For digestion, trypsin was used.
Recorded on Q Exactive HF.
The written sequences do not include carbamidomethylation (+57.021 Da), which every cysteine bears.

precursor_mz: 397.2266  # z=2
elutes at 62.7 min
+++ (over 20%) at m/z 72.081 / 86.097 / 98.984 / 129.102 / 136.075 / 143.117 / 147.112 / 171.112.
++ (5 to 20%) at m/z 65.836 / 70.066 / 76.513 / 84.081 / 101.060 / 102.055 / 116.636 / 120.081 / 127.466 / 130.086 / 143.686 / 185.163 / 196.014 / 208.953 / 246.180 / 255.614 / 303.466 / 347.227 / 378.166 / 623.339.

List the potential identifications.
GIEFTVK [0.95]

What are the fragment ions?
147.112 [y1], 246.180 [y2], 347.227 [y3], 623.339 [y5], 171.112 [b2], 129.102 [y1-H2O], 130.086 [y1-NH3], 143.117 [a2], 378.166 [int. EFT], 72.081 [immonium V], 84.081 [immonium K-NH3], 86.097 [immonium L/I], 102.055 [immonium E], 120.081 [immonium F]

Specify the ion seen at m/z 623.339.
The annotation at m/z 623.339 is y5, which stands for the last 5 residues (EFTVK), charge 1+.

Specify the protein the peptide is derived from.
Mechanosensitive ion channel (BATR1942_01580, A0ABM5LTU5), residues 231 to 237.

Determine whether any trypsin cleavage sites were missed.
Missed sites: 0.

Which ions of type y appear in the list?
y1, y2, y3 and y5.